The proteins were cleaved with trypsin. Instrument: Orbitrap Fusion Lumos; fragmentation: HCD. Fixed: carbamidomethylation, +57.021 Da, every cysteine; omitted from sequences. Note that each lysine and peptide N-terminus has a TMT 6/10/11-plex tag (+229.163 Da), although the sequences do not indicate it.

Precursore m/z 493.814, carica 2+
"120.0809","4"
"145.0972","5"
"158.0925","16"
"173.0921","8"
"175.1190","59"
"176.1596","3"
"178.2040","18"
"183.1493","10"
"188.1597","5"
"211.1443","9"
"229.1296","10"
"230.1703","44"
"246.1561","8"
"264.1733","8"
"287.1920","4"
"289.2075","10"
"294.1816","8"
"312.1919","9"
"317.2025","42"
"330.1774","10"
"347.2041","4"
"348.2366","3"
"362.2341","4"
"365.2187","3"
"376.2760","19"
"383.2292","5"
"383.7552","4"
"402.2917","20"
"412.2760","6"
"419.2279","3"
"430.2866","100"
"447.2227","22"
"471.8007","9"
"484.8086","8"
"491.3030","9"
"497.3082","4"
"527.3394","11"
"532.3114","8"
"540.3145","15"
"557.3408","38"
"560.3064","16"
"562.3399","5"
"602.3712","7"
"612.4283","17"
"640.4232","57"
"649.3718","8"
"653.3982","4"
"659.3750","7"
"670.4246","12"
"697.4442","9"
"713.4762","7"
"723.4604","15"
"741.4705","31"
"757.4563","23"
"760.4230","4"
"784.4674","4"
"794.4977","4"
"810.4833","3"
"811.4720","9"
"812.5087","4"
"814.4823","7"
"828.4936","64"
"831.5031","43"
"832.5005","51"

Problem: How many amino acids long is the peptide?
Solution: Its length is 7 residues.

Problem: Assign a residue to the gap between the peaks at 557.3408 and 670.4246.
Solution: The gap amounts to 113.0838; the matching residue is leucine or isoleucine (L/I) at residue mass 113.0841.

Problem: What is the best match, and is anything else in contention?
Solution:
- SLPLTAR 99%

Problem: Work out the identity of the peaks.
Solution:
145.0972	internal-TA-CO
158.0925	y1-NH3
173.0921	internal-TA
175.1190	y1
183.1493	internal-LP-CO
211.1443	internal-LP
229.1296	y2-NH3
230.1703	intact tag
246.1561	y2
289.2075	a1
294.1816	internal-PLT-H2O
312.1919	internal-PLT
317.2025	b1
330.1774	y3-NH3
347.2041	y3
383.2292	internal-PLTA
402.2917	a2
412.2760	b2-H2O
430.2866	b2
484.8086	parent-H2O²⁺
527.3394	b3
540.3145	y5-NH3
557.3408	y5
612.4283	a4
640.4232	b4
653.3982	y6-NH3
670.4246	y6
713.4762	a5
723.4604	b5-H2O
741.4705	b5
794.4977	b6-H2O
812.5087	b6